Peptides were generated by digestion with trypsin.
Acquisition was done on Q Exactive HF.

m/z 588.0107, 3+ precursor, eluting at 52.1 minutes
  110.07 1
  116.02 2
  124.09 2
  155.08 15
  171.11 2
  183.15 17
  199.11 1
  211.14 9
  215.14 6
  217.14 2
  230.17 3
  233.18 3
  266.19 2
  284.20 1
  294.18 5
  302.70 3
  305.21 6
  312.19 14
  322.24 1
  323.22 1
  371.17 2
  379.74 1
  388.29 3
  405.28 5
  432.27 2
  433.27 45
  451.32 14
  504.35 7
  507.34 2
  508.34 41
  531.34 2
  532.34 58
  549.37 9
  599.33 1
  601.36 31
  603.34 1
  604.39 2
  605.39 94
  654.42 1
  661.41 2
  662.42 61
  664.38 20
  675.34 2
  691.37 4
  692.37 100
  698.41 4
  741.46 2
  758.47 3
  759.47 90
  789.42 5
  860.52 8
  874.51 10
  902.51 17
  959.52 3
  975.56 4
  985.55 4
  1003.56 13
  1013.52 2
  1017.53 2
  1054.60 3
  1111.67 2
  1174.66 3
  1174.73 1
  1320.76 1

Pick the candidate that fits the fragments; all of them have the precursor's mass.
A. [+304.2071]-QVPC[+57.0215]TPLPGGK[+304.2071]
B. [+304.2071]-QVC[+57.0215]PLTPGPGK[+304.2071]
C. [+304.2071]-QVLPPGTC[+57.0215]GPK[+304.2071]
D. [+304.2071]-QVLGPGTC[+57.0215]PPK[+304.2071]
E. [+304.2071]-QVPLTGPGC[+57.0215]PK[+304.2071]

Final answer: B, [+304.2071]-QVC[+57.0215]PLTPGPGK[+304.2071]. How many b and y ions match? 6 for A, 12 for B, 4 for C, 3 for D and 4 for E.

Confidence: very high
Labelled peaks:
155.08	int(PG)
171.11	int(TP-CO)
183.15	int(PL-CO)
199.11	int(TP)
211.14	int(PL)
215.14	int(LT)
294.18	int(PLT-H2O)
305.21	whole tag
312.19	int(PLT)
371.17	int(C[+57.0215]PL)
405.28	a1
433.27	b1
451.32	y1
504.35	a2
508.34	y2
532.34	b2
605.39	y3
662.42	y4
664.38	a3
675.34	b3-NH3
692.37	b3
759.47	y5
789.42	b4
860.52	y6
874.51	a5
902.51	b5
975.56	a6
985.55	b6-H2O
1003.56	b6